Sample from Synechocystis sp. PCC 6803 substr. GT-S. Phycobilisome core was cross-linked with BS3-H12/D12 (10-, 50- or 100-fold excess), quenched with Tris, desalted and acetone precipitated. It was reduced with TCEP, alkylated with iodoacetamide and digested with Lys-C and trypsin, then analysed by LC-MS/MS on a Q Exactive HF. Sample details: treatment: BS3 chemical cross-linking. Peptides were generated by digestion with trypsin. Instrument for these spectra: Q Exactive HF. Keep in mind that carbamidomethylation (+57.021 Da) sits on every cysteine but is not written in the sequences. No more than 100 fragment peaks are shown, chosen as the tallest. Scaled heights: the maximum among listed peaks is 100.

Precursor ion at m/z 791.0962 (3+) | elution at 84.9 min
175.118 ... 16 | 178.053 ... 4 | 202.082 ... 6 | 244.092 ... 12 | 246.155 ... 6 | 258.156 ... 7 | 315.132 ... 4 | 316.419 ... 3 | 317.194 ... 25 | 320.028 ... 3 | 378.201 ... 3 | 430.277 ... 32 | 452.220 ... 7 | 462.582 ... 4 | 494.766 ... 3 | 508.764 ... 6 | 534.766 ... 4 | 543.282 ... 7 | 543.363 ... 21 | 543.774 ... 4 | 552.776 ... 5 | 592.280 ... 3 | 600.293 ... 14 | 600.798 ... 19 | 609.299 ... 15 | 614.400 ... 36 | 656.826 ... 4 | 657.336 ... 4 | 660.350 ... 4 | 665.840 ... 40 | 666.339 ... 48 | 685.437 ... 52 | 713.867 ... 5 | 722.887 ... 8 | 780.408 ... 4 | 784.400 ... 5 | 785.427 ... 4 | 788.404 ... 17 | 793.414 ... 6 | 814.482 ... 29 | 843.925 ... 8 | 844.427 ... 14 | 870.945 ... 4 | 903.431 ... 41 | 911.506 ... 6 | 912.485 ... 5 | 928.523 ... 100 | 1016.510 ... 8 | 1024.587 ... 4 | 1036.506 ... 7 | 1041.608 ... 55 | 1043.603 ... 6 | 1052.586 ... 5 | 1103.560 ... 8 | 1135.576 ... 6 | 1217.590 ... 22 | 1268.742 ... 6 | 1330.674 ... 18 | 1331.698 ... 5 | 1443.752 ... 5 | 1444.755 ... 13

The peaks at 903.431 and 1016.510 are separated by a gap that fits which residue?
The peaks are 113.079 apart, matching leucine or isoleucine (L/I) with residue mass 113.084.

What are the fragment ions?
- 175.118: y1
- 246.155: y2
- 317.194: y3
- 430.277: y4
- 543.363: y5
- 614.400: y6
- 685.437: y7
- 814.482: y8
- 928.523: y9
- 1041.608: y10
- 1268.742: y12
- 258.156: b2
- 660.350: b6
- 788.404: b8
- 903.431: b9
- 452.220: b9++
- 1016.510: b10
- 508.764: b10++
- 1103.560: b11
- 1217.590: b12
- 609.299: b12++
- 1330.674: b13
- 665.840: b13++
- 1443.752: b14
- 843.925: b16++
- 911.506: y9-NH3
- 1024.587: y10-NH3
- 600.293: b12-H2O++
- 656.826: b13-H2O++
- 657.336: b13-NH3++
- 713.867: b14-NH3++
- 785.427: precursor-NH3+++
- 202.082: int SN
- 244.092: int NE
- 315.132: int NEA
- 600.798: b12-H2O++ iso1
- 666.339: b13++ iso1
- 844.427: b16++ iso1

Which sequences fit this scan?
RTPGFTGADLSNLLNEAAILAAR - 99%

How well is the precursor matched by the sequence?
The mass error is +0.5 ppm, as the calculated m/z is 791.0958.